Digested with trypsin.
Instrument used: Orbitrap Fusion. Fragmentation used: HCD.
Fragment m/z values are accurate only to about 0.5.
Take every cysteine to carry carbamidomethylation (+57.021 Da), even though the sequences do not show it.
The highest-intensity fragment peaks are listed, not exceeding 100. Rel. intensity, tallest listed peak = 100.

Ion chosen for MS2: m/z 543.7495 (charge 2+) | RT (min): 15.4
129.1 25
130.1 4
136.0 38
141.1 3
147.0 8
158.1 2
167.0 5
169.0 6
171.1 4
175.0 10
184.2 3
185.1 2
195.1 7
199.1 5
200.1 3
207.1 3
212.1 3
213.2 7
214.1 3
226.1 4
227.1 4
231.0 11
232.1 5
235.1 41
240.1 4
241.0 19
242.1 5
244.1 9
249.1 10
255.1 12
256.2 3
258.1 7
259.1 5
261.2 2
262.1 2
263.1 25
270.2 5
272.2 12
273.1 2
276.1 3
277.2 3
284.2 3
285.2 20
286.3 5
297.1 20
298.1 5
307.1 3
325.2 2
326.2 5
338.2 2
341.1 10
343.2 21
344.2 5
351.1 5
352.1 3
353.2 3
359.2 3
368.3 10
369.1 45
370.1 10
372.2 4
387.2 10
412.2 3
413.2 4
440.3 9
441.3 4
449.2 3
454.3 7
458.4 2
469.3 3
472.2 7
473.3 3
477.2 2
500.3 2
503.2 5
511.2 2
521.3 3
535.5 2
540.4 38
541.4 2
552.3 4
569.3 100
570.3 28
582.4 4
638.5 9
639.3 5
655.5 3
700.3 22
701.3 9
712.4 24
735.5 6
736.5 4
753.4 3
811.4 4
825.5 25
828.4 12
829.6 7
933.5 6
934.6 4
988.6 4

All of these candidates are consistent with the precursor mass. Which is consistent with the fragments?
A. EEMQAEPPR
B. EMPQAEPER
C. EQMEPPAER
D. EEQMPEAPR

(D)
b and y ion matches: 7 for A, 3 for B, 7 for C and 11 for D.

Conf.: 0.99
Fragment matches: 175.0 is y1, 272.2 is y2, 343.2 is y3, 472.2 is y4, 569.3 is y5, 285.2 is y5²⁺, 700.3 is y6, 828.4 is y7, 387.2 is b3, 158.1 is y1-NH3, 255.1 is y2-NH3, 325.2 is y3-H2O, 326.2 is y3-NH3, 454.3 is y4-H2O, 811.4 is y7-NH3, 241.0 is b2-H2O, 369.1 is b3-H2O, 500.3 is b4-H2O, 231.0 is a2, 359.2 is a3, 473.3 is y4 isotope, 570.3 is y5 isotope, 701.3 is y6 isotope, 829.6 is y7 isotope